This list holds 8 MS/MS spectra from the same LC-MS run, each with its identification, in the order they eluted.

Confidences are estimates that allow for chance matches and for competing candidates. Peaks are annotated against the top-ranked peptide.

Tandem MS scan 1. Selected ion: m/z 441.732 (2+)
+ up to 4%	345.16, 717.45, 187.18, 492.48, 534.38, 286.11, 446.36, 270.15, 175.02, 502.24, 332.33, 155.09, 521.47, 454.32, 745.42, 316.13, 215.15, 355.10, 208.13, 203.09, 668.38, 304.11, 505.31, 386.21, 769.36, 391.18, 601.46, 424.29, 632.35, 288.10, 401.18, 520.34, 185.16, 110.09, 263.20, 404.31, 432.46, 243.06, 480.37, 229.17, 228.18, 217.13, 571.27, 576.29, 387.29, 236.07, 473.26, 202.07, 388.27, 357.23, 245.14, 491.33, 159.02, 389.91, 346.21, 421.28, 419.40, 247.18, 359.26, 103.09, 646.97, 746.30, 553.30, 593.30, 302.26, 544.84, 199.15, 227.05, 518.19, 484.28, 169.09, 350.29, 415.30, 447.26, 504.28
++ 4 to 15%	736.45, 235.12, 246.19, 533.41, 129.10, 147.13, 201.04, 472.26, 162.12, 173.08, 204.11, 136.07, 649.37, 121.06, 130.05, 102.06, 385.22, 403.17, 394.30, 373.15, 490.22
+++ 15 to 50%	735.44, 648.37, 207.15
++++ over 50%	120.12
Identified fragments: 147.13 [y1 +K], 246.19 [y2 +V], 446.36 [y4 +TV], 533.41 [y5 +S], 648.37 [y6 +D], 735.44 [y7 +S], 235.12 [b2 +FS], 129.10 [y1-H2O], 717.45 [y7-H2O], 207.15 [a2], 534.38 [y5 M+1], 649.37 [y6 M+1]
Likeliest peptide: FSDSTVVK (99%)
Modified residues: none; Elemental formula: C39H63N9O14; Cleavages seen: 6 of 7; Protein match: SLH domain-containing protein (Ccel_3398, B8I1Q1); Measured neutral mass: 881.449 Da

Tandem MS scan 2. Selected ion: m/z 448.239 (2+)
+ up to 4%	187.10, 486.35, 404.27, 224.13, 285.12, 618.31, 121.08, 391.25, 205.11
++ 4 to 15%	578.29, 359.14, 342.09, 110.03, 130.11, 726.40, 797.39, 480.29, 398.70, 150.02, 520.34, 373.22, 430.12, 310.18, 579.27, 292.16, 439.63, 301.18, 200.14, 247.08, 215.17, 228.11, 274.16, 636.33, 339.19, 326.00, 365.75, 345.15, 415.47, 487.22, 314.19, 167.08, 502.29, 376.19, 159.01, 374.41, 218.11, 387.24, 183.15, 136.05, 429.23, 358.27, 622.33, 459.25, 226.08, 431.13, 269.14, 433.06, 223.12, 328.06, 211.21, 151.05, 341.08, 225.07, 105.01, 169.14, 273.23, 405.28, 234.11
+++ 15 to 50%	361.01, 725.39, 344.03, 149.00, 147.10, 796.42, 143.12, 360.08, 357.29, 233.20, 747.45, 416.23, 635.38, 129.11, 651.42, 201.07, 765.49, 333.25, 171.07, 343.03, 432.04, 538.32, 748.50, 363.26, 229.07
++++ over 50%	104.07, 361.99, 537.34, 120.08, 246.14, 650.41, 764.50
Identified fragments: 147.10 [y1 +K], 333.25 [y3 +SV], 480.29 [y4 +F], 537.34 [y5 +G], 650.41 [y6 +I], 764.50 [y7 +N], 359.14 [b3 +MNI], 416.23 [b4 +G], 129.11 [y1-H2O], 520.34 [y5-NH3], 747.45 [y7-NH3], 229.07 [b2-NH3], 342.09 [b3-NH3], 218.11 [a2], 622.33 [a6], 246.14 [b2 or y2], 120.08 [imm(F)], 538.32 [y5 M+1], 651.42 [y6 M+1], 765.49 [y7 M+1]
Likeliest peptide: MNIGFSVK (99%)
Modified residues: none; Elemental formula: C40H66N10O11S; Cleavages seen: 6 of 7; Protein match: Pyrrolo-quinoline quinone (Ccel_2464, B8I628); Measured neutral mass: 894.463 Da

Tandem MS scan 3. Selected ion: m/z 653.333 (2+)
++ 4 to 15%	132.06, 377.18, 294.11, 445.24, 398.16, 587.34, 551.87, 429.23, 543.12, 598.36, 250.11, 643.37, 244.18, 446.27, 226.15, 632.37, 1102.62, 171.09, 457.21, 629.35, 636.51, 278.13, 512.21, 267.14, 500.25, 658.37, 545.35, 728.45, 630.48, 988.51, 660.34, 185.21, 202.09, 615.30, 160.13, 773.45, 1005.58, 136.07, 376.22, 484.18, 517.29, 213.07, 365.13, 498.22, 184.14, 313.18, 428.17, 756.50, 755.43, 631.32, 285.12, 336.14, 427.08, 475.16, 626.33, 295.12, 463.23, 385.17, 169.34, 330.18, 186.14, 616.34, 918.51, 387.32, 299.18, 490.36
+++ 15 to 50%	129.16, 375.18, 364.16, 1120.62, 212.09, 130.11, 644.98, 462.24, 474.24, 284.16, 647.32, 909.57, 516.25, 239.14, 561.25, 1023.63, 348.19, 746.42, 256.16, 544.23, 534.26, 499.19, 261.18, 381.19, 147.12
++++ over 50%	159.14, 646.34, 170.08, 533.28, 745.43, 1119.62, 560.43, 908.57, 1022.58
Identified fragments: 147.12 [y1 +K], 261.18 [y2 +N], 348.19 [y3 +S], 462.24 [y4 +N], 533.28 [y5 +A], 646.34 [y6 +I], 745.43 [y7 +V], 908.57 [y8 +Y], 1022.58 [y9 +N], 1119.62 [y10 +P], 560.43 [y10²⁺], 284.16 [b2 +WP], 398.16 [b3 +N], 561.25 [b4 +Y], 660.34 [b5 +V], 773.45 [b6 +I], 129.16 [y1-H2O], 244.18 [y2-NH3], 330.18 [y3-H2O], 445.24 [y4-NH3], 516.25 [y5-NH3], 629.35 [y6-NH3], 728.45 [y7-NH3], 1005.58 [y9-NH3], 381.19 [b3-NH3], 544.23 [b4-NH3], 643.37 [b5-NH3], 755.43 [b6-H2O], 756.50 [b6-NH3], 256.16 [a2], 632.37 [a5], 267.14 [y5²⁺ or b2-NH3], 136.07 [imm(Y)], 463.23 [y4 M+1], 517.29 [y5-NH3 M+1], 534.26 [y5 M+1], 545.35 [b4-NH3 M+1], 647.32 [y6 M+1], 746.42 [y7 M+1], 909.57 [y8 M+1], 1023.63 [y9 M+1], 1120.62 [y10 M+1]
Likeliest peptide: WPNYVIANSNK (99%)
Modified residues: none; Elemental formula: C60H88N16O17; Cleavages seen: 10 of 10; Protein match: Glucanase (cel9P, Q0PRM9); Measured neutral mass: 1304.651 Da

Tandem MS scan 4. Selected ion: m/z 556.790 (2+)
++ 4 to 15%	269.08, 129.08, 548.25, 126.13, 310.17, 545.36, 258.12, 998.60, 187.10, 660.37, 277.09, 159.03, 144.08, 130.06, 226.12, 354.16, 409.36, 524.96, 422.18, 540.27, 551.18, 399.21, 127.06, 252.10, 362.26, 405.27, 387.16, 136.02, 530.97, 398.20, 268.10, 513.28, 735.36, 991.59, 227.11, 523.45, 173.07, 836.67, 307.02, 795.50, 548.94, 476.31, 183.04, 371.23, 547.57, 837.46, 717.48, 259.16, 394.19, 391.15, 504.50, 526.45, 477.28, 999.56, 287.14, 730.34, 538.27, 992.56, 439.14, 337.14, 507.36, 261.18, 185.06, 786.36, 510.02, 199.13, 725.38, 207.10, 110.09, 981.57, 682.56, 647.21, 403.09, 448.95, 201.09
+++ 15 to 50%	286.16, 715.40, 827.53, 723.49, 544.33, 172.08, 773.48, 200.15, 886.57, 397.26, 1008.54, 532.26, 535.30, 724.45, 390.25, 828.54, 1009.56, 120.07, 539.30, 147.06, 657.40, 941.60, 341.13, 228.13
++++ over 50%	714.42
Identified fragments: 147.06 [y1 +K], 310.17 [y2 +Y], 397.26 [y3 +S], 544.33 [y4 +F], 657.40 [y5 +L], 714.42 [y6 +G], 827.53 [y7 +I], 941.60 [y8 +N], 998.60 [y9 +G], 172.08 [b2 +NG], 286.16 [b3 +N], 399.21 [b4 +I], 129.08 [y1-H2O], 981.57 [y9-NH3], 268.10 [b3-H2O], 269.08 [b3-NH3], 439.14 [b5-NH3], 786.36 [b8-NH3], 144.08 [a2], 258.12 [a3], 371.23 [a4], 120.07 [imm(F)], 136.02 [imm(Y)], 398.20 [y3 M+1], 545.36 [y4 M+1], 715.40 [y6 M+1], 828.54 [y7 M+1], 999.56 [y9 M+1]
Likeliest peptide: NGNIGLFSYK (99%)
Modified residues: none; Elemental formula: C51H77N13O15; Cleavages seen: 9 of 9; Protein match: Ig domain protein group 2 domain protein (Ccel_2642, B8I6X4); Measured neutral mass: 1111.565 Da

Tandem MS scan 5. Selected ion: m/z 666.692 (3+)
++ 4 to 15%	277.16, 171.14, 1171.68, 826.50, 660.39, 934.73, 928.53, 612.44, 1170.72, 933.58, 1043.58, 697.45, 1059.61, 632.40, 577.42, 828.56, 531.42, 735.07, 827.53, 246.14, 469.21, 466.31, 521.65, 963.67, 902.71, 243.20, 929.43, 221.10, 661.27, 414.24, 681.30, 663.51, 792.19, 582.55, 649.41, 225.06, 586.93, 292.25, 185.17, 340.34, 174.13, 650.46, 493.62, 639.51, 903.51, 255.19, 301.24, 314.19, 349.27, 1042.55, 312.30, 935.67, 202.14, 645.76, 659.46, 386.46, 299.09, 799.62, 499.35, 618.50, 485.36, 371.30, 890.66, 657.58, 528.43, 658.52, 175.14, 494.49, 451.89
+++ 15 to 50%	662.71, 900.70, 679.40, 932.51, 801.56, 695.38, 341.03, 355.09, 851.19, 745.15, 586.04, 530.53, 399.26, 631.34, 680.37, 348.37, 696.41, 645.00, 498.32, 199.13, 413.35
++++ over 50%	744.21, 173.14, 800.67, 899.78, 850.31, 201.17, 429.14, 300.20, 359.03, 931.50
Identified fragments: 246.14 [y2 +VK], 577.42 [y5 +EAM], 931.50 [y8 +PQE], 466.31 [y8²⁺], 1059.61 [y9 +K], 530.53 [y9²⁺], 662.71 [y11²⁺ +TY], 744.21 [y12²⁺ +Y], 800.67 [y13²⁺ +L], 850.31 [y14²⁺ +V], 899.78 [y15²⁺ +V], 201.17 [b2 +SI], 300.20 [b3 +V], 399.26 [b4 +V], 890.66 [y15-H2O²⁺], 657.58 [b6-H2O], 173.14 [a2], 371.30 [a4], 932.51 [y8 M+1]
Likeliest peptide: SIVVLYTYKPQEEAMVK (99%)
Modified residues: none; Elemental formula: C92H148N20O27S; Cleavages seen: 9 of 16; Protein match: Penicillin-binding protein transpeptidase (Ccel_0478, B8I6G8); Measured neutral mass: 1997.054 Da

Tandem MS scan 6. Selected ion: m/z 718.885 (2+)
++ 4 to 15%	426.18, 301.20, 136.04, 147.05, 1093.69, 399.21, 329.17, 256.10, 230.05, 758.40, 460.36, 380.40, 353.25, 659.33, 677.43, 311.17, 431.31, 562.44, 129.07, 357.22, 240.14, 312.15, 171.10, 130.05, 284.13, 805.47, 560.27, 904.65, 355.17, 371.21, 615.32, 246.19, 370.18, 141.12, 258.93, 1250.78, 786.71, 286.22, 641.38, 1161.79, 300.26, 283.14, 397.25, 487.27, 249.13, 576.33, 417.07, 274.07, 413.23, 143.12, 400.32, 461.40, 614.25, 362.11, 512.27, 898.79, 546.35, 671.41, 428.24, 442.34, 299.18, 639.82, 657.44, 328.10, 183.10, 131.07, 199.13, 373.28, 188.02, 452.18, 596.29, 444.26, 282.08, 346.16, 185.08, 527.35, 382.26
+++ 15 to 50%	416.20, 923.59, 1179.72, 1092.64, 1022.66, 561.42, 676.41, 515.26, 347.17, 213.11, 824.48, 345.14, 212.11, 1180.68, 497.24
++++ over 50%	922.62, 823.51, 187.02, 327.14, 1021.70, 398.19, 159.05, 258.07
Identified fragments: 147.05 [y1 +K], 246.19 [y2 +V], 347.17 [y3 +T], 460.36 [y4 +L], 561.42 [y5 +T], 676.41 [y6 +D], 823.51 [y7 +F], 922.62 [y8 +V], 1021.70 [y9 +V], 1092.64 [y10 +A], 1179.72 [y11 +S], 1250.78 [y12 +A], 187.02 [b2 +DA], 258.07 [b3 +A], 345.14 [b4 +S], 416.20 [b5 +A], 515.26 [b6 +V], 614.25 [b7 +V], 129.07 [y1-H2O], 329.17 [y3-H2O], 442.34 [y4-H2O], 659.33 [y6-NH3], 805.47 [y7-H2O], 240.14 [b3-H2O], 327.14 [b4-H2O], 398.19 [b5-H2O], 497.24 [b6-H2O], 596.29 [b7-H2O], 159.05 [a2], 230.05 [a3], 487.27 [a6], 399.21 [b5-H2O M+1], 417.07 [b5 M+1], 562.44 [y5 M+1], 677.43 [y6 M+1], 824.48 [y7 M+1], 923.59 [y8 M+1], 1022.66 [y9 M+1], 1093.69 [y10 M+1], 1180.68 [y11 M+1]
Likeliest peptide: DAASAVVFDTLTVK (99%)
Modified residues: none; Elemental formula: C64H105N15O22; Cleavages seen: 12 of 13; Protein match: SLH domain-containing protein (Ccel_3398, B8I1Q1); Measured neutral mass: 1435.755 Da

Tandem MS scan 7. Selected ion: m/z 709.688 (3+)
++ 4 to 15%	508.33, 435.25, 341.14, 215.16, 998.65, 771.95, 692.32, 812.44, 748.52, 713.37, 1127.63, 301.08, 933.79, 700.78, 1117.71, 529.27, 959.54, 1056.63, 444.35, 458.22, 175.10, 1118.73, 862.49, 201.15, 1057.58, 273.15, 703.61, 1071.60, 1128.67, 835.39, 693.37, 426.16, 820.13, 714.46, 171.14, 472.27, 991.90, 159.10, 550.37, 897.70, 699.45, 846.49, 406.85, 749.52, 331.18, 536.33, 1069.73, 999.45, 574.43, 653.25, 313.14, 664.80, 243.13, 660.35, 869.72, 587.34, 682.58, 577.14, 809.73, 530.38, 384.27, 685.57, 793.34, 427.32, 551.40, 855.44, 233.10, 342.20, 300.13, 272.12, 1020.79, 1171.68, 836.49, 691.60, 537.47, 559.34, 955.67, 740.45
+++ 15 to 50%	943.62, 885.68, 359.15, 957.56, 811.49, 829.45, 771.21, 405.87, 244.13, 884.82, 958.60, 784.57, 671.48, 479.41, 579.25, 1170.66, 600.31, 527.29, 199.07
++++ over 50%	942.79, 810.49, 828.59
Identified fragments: 175.10 [y1 +R], 435.25 [y3 +FL], 550.37 [y4 +D], 713.37 [y5 +Y], 810.49 [y6 +P], 405.87 [y6²⁺], 957.56 [y7 +F], 479.41 [y7²⁺], 1056.63 [y8 +V], 1127.63 [y9 +A], 685.57 [y12²⁺ +GGK], 771.21 [y14²⁺ +GN], 828.59 [y15²⁺ +D], 942.79 [y17²⁺ +DL], 1020.79 [y19²⁺ +GV], 244.13 [b3 +SGV], 359.15 [b4 +D], 472.27 [b5 +L], 587.34 [b6 +D], 1071.60 [b12], 536.33 [b12²⁺], 1170.66 [b13 +V], 793.34 [y6-NH3], 341.14 [b4-H2O], 740.45 [b8-H2O], 855.44 [b10-NH3], 527.29 [b12-H2O²⁺], 331.18 [a4], 559.34 [a6], 811.49 [y6 M+1], 958.60 [y7 M+1], 1128.67 [y9 M+1], 1171.68 [b13 M+1]
Likeliest peptide: SGVDLDGNGGKAVFPYDFLR (99%)
Modified residues: none; Elemental formula: C96H143N25O30; Cleavages seen: 14 of 19; Protein match: Uncharacterized protein (Ccel_3182, B8I0E6); Measured neutral mass: 2126.042 Da

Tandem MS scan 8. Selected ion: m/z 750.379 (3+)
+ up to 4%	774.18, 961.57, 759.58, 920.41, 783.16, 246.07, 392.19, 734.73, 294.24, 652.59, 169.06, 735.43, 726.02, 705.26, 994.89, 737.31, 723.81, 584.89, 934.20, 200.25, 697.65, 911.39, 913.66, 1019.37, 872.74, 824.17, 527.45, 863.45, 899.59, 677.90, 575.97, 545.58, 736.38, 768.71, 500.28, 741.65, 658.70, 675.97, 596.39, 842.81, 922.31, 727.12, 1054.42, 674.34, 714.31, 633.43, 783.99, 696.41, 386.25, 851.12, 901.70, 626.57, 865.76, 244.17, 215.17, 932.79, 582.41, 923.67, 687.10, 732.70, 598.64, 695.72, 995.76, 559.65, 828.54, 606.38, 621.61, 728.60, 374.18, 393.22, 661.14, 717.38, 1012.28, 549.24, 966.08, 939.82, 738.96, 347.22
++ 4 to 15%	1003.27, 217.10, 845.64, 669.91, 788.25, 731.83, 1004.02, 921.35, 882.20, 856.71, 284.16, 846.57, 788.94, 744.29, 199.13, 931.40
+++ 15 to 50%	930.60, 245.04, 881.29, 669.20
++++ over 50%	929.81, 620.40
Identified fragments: 294.24 [y2 +FK], 731.83 [y12²⁺], 845.64 [y14²⁺ +DL], 881.29 [y15²⁺ +A], 929.81 [y16²⁺ +P], 1003.27 [y17²⁺ +F], 669.20 [y17³⁺], 245.04 [b2 +DE], 392.19 [b3 +F], 217.10 [a2], 620.40 [y16³⁺ or y5-NH3], 788.25 [b7 or y13²⁺]
Likeliest peptide: DEFPADLASHIRYPETLFK (99%)
Modified residues: none; Elemental formula: C104H153N25O31; Cleavages seen: 6 of 18; Protein match: Uncharacterized protein (Ccel_0698, B8I7S0); Measured neutral mass: 2248.115 Da

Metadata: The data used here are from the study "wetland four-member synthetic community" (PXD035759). Experimental condition: organism: Ruminiclostridium cellulolyticum + Desulfovibrio vulgaris + Methanospirillum hungatei + Methanosaeta concilii; strain: H10 + Hildenborough + JF-1 + GP6; material: cells (quad-culture cell pellet); medium: modified VM medium with 10 g/L cellulose. The digest was prepared with trypsin. Instrument = LTQ Orbitrap Elite; fragmentation = HCD. The fragment scans are low resolution (about ±0.5 m/z).